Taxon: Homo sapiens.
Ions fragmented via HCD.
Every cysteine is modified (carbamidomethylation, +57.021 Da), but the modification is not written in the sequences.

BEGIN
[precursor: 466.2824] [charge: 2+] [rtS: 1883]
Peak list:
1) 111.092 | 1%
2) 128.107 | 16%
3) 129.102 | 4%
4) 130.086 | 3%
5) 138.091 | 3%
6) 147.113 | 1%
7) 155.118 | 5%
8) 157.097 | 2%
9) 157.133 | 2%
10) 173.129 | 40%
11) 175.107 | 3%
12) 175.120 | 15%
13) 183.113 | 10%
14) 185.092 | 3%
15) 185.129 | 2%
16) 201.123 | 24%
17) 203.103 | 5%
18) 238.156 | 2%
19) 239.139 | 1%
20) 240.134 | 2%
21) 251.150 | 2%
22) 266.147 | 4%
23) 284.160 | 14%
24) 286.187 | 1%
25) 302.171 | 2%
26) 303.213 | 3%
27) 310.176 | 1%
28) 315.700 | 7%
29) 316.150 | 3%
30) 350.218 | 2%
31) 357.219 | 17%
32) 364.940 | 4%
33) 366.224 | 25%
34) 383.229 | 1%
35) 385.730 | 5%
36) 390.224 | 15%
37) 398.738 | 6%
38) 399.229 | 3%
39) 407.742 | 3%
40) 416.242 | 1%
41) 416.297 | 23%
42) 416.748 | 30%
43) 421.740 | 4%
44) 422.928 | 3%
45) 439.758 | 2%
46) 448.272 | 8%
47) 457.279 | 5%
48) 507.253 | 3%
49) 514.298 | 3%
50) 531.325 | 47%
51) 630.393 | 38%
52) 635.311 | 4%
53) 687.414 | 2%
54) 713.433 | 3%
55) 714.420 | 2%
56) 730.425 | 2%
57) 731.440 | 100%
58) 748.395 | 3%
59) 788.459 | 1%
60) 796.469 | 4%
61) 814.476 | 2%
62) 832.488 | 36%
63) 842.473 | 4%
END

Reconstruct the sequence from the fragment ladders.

The precursor at m/z 466.2824, charge 2+, has a neutral mass of 930.550 Da.

y series read C-terminus first; origin at water plus a proton (19.018):
y1 175.120: +156.102 = R
y2 303.213: +128.093 = K
y3 416.297: +113.084 = L/I
y4 531.325: +115.028 = D
y5 630.393: +99.068 = V
y6 731.440: +101.047 = T
y7 832.488: +101.048 = T
From the last y ion to the intact peptide (MH+): 99.07 = V

b ions in order from the N-terminus, measured from a proton (1.007):
b2 201.123: +200.116 = possibly L/I + S, or T + V
b3 302.171: +101.048 = T

The matched peptide reads VTTVDLKR and has a calculated mass of 930.550 Da. Note that the steps do not separate L from I.

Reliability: secure, 99%
Explained peaks:
173.129  a2
175.107  internal TT-CO
175.120  y1
183.113  b2-H2O
185.092  internal TT-H2O
201.123  b2
203.103  internal TT
284.160  b3-H2O
286.187  y2-NH3
302.171  b3
303.213  y2
315.700  y5^2
316.150  internal TVD
357.219  y6-H2O^2
366.224  y6^2
383.229  b4-H2O
407.742  y7-H2O^2
416.297  y3
416.748  y7^2
457.279  precursor-H2O^2
514.298  y4-NH3
531.325  y4
630.393  y5
713.433  y6-H2O
714.420  y6-NH3
731.440  y6
814.476  y7-H2O
832.488  y7